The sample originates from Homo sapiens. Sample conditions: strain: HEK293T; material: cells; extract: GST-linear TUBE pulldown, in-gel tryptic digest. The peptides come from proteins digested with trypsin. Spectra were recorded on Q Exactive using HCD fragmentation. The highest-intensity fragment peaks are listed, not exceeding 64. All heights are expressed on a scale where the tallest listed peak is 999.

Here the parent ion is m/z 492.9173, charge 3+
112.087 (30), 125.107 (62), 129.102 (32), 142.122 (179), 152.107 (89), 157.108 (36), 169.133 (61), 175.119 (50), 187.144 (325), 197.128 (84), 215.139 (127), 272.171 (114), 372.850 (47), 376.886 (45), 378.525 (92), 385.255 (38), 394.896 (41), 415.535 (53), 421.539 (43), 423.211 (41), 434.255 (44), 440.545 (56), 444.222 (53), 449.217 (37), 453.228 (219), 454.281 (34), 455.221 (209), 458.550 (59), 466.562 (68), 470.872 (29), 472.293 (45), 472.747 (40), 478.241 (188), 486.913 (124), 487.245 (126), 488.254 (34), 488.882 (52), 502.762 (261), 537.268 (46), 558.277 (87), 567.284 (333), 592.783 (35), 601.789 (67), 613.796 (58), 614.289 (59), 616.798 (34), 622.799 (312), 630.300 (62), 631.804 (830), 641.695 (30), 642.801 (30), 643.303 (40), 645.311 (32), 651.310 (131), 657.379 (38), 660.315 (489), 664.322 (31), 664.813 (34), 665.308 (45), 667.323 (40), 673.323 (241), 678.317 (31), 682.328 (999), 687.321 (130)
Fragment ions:
ion	m/z
y12 2+	682.328
y11 2+	631.804
y10 2+	567.284
a2	187.144
y11-H2O 2+	622.799
y12-H2O 2+	673.323
y12 3+	455.221
b2	215.139
precursor-NH3 3+	487.245
precursor-H2O 3+	486.913
y2	272.171
y10 3+	378.525
y10-H2O 2+	558.277
b2-H2O	197.128
y1	175.119
y8 2+	434.255
y11 3+	421.539
y3	385.255
y1-H2O	157.108
y4-H2O	454.281
Imm-R-NH3	112.087
First choice: LTEEVPLGQSIPR plus a calcium ion in place of two protons (+37.947 Da), site not determined (prob. 90%)
Protein's organism: Homo sapiens
Neutral mass: 1475.730 Da